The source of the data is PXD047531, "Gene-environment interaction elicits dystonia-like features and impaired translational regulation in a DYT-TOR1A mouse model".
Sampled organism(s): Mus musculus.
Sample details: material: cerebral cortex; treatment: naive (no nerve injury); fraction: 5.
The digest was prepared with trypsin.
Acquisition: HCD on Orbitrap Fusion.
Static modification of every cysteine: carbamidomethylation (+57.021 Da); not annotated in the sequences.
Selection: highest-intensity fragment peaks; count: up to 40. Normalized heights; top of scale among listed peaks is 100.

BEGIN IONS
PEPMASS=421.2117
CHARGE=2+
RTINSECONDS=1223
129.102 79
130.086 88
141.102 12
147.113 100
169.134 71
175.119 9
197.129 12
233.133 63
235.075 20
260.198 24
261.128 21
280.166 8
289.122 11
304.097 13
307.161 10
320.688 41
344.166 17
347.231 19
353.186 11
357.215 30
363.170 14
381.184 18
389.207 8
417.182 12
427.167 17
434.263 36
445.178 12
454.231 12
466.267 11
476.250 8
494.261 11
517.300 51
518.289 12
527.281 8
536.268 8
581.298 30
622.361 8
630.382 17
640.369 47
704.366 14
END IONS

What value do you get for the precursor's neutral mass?
840.409 Da; that is (m/z − 1.00728) times 2.

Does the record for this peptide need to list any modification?
Yes: oxidation on M1 and oxidation on M3.

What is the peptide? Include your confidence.
M[Oxidation]LM[Oxidation]SSIK (99%)

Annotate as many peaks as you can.
129.102 [y1-H2O], 130.086 [y1-NH3], 147.113 [y1], 197.129 [b2-CH4SO], 233.133 [a2], 260.198 [y2], 261.128 [b2], 344.166 [b3-CH4SO], 347.231 [y3], 434.263 [y4], 517.300 [y5-CH4SO], 581.298 [y5], 630.382 [y6-CH4SO]

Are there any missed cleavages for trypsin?
There are none.